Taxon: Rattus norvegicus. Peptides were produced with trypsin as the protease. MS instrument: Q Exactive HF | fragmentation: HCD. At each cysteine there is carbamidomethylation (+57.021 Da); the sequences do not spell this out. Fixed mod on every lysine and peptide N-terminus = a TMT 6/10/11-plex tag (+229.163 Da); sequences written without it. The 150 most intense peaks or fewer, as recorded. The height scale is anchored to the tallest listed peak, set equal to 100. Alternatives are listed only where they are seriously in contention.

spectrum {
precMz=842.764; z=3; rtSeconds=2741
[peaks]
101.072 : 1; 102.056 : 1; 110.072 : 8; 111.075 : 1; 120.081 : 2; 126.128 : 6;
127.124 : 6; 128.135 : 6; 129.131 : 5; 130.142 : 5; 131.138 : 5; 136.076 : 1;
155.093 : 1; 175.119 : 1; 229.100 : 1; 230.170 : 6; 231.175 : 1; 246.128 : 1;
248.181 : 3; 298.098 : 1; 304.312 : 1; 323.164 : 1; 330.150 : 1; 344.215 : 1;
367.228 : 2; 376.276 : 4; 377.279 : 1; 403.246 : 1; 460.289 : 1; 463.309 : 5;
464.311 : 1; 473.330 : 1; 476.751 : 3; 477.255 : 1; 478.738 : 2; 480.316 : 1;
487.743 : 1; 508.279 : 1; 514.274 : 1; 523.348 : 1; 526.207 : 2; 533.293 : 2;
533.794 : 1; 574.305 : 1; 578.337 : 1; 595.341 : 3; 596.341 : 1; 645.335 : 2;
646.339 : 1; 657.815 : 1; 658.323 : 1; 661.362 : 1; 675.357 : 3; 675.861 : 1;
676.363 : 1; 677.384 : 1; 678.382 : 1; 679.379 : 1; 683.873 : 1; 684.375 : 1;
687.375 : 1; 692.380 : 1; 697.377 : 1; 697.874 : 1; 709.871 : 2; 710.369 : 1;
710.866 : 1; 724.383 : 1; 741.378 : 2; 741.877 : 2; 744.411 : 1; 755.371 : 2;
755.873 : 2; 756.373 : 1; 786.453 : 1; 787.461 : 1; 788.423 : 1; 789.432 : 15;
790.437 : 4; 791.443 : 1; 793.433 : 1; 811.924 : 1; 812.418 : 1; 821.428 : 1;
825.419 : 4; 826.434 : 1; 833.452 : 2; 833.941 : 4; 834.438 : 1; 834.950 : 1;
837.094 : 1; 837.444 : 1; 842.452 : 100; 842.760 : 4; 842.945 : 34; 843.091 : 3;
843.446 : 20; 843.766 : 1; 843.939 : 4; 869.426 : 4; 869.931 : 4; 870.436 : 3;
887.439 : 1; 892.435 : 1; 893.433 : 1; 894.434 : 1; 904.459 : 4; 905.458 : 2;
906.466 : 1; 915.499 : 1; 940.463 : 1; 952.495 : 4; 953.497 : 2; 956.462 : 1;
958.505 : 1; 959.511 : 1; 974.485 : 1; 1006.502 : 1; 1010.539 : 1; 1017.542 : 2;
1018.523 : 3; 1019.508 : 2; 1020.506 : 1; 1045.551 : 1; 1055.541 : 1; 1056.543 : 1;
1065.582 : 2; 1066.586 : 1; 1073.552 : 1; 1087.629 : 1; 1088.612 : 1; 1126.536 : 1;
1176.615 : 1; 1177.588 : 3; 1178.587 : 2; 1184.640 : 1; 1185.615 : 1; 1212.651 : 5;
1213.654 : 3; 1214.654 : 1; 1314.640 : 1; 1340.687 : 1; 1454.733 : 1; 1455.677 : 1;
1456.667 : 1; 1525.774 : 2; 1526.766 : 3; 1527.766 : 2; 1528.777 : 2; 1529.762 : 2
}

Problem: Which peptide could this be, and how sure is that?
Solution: HLN(+0.98)EIDLFHCIDPNDSK
Posterior probability: 99%
Could also be: n/a

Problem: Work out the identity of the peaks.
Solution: 102.056 = imm(E); 110.072 = imm(H); 111.075 = imm(H) 13C; 120.081 = imm(F); 126.128 = reporter ion; 127.124 = reporter ion; 128.135 = reporter ion; 129.131 = reporter ion; 130.142 = reporter ion; 131.138 = reporter ion; 230.170 = intact tag; 231.175 = intact tag 13C; 298.098 = internal HC; 367.228 = b1; 376.276 = y1; 377.279 = y1 13C; 463.309 = y2; 464.311 = y2 13C; 476.751 = b6^2; 477.255 = b6^2 13C; 480.316 = b2; 526.207 = internal HCID; 533.293 = b7^2; 533.794 = b7^2 13C; 578.337 = y3; 595.341 = b3; 596.341 = b3 13C; 657.815 = y9^2; 658.323 = y9^2 13C; 675.357 = b9^2; 675.861 = b9^2 13C; 676.363 = b9^2 13C2; 692.380 = y4; 724.383 = b4; 755.371 = b10^2; 755.873 = b10^2 13C; 756.373 = b10^2 13C2; 789.432 = y5; 790.437 = y5 13C; 791.443 = y5 13C2; 811.924 = b11^2; 837.094 = precursor-NH3^3; 842.760 = precursor^3; 843.091 = precursor^3 13C; 869.426 = b12^2; 869.931 = b12^2 13C; 870.436 = b12^2 13C2; 887.439 = y6-NH3; 893.433 = y13-NH3^2; 904.459 = y6; 905.458 = y6 13C; 906.466 = y6 13C2; 952.495 = b6; 953.497 = b6 13C; 1017.542 = y7; 1065.582 = b7; 1066.586 = b7 13C; 1177.588 = y8; 1178.587 = y8 13C; 1212.651 = b8; 1213.654 = b8 13C; 1214.654 = b8 13C2; 1314.640 = y9

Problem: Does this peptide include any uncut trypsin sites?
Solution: None present.

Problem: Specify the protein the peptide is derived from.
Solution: Prostaglandin E synthase 3 (Ptges3, P83868), residues 49 to 65.

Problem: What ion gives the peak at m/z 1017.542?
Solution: It is y7 at m/z 1017.542: the last 7 residues (IDPNDSK), charge 1+.